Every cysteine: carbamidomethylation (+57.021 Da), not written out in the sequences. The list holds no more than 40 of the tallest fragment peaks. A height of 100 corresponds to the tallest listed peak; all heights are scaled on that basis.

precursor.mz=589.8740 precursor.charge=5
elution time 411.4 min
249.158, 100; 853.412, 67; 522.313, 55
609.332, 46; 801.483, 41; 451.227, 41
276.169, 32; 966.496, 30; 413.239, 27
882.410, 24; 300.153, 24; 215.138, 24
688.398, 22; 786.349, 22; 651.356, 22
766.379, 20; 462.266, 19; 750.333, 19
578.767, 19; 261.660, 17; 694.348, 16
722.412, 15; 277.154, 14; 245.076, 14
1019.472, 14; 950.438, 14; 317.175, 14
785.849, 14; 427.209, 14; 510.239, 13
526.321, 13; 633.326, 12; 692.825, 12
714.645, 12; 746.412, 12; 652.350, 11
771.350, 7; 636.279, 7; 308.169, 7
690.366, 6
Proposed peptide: YIEDIGIHMATMADIDHHGMGSVFER
Conf.: fairly high
Elemental formula: C127H193N35O40S3
Backbone bonds with an ion: 12 of 25
Source protein: Arginase (TRIADDRAFT_52723, B3RJY7)
Location: 217-242
Neutral mass: 2944.334 Da
Residues whose order the peaks leave open: Y1-I2, E3-I5, G6-I7, H8-M12, G19-M20, G21-V23, F24-R26
Peak annotations: a2 249.158, y3 451.227, y8 882.410, internal-ADI 300.153, y14^2 isotope 786.349, y13^2 750.333, y10^2 578.767, y6 694.348, b2 277.154, y9 1019.472, y14^2 785.849, y9^2 510.239, y12^2 692.825, y19^3 714.645, y21^3 771.350, y11^2 636.279, internal-GIH 308.169

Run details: Origin (species): Trichoplax sp. H2. Recorded for this sample: material: whole animals. Protein cleavage by trypsin. How were the spectra acquired? On Q Exactive, using HCD.